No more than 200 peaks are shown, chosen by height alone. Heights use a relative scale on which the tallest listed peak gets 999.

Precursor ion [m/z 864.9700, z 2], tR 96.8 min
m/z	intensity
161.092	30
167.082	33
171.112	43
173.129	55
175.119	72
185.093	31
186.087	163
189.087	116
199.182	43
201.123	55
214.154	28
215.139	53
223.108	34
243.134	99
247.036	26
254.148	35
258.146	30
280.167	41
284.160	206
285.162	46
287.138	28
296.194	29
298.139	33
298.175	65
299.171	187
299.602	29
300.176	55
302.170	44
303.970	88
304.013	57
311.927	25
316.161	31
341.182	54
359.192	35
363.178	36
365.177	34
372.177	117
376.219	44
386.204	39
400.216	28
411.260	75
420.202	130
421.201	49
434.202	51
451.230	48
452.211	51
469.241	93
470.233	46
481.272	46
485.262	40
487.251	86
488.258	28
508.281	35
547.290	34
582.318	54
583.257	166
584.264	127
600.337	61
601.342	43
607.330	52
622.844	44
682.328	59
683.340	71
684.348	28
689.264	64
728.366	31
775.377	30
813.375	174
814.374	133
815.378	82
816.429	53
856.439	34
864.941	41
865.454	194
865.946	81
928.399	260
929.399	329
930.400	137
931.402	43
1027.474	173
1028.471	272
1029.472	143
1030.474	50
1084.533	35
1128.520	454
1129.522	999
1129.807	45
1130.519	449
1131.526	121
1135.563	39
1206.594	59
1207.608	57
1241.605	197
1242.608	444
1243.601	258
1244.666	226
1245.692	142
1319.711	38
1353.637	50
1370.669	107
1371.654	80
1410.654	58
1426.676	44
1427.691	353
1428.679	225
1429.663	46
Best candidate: IEELPAFIGSFQHLK
ID confidence: 90%
PTMs: none
Theoretical neutral mass: 1727.9247 Da
Precursor error: +0.5 ppm
Intensity explained: 4%
Cleavages seen: 4 of 14
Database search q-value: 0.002
Taxon: Danio rerio
Residues whose order the peaks leave open: I1-E2, A6-K15
Fragment assignments: 622.84 (y11 2+), 243.13 (b2), 372.18 (b3), 485.26 (b4), 582.32 (b5), 215.14 (a2)
Likely interfering peptide: TSIGQITVDMVYGGMR/2 at m/z 864.43, with 175.12 (y1), 189.09 (b2), 302.17 (b3), 359.19 (b4), 420.20 (y4), 487.25 (b5), 600.34 (b6), 813.38 (y7), 928.40 (y8), 1027.47 (y9), 1128.52 (y10), 1241.61 (y11), 1426.68 (y13)

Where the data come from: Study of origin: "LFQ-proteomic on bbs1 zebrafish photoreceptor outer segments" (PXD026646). organism=Danio rerio. Sample details: material: photoreceptor outer segments (retina); genotype: bbs1 knockout; time: adult, 5 months; extract: sucrose gradient enriched outer segments. The digesting enzyme was trypsin. Spectra were recorded on Q Exactive HF using HCD fragmentation.